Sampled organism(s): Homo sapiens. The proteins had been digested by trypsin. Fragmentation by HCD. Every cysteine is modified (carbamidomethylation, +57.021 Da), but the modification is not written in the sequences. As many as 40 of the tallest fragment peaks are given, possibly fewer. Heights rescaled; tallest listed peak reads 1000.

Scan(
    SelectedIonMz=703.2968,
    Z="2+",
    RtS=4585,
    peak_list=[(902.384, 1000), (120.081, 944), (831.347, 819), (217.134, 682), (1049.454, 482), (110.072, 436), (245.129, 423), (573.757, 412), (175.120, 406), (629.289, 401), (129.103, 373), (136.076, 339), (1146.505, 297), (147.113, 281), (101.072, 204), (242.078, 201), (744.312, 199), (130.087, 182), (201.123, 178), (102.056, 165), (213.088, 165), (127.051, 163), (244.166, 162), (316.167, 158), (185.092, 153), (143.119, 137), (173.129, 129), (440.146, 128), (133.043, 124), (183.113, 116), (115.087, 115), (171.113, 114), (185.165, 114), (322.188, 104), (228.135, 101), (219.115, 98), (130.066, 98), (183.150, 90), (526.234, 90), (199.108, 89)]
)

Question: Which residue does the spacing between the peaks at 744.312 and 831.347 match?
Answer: The interval measures 87.035 and matches serine (S), residue mass 87.032.

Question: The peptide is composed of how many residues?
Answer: It has 12 residues.

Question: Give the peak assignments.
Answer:
902.384: y7+
120.081: Imm-F
831.347: y6+
217.134: internal PF-CO
1049.454: y8+
245.129: internal PF
573.757: y9++
175.120: y1+
629.289: y4+
1146.505: y9+
242.078: b3-H2O+
744.312: y5+
213.088: internal DP
127.051: b2-H2O+
316.167: internal PFA
185.092: internal DP-CO
133.043: Imm-C(cam)
322.188: y2+
219.115: internal FA

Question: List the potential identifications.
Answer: GSDPFASDCFFR, probability 99%

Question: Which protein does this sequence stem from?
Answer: Epidermal growth factor receptor substrate 15 (EPS15, P42566), residues 649 to 660.

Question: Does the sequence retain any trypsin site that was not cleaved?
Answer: No site was missed.